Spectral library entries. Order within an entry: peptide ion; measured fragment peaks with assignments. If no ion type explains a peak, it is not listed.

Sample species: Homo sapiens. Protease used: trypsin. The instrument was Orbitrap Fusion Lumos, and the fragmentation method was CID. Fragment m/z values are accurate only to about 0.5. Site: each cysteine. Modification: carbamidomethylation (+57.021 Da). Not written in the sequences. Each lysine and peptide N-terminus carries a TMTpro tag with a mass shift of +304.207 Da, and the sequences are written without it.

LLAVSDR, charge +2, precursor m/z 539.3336
```text
  175.16,23 y1
  273.15,4 y2-NH3
  360.20,8 y3-NH3
  377.20,3 y3
  418.39,19 b1
  458.27,3 y4-H2O
  476.38,4 y4
  530.50,42 precursor-H2O++
  531.44,10 b2
  547.35,6 y5
  602.51,19 b3
  660.41,20 y6
  661.47,4 y6 M+1
  701.55,26 b4
  702.61,7 b4 M+1
  788.55,9 b5
  903.62,100 b6
  904.56,16 b6 M+1
```
Estimated probability: 99%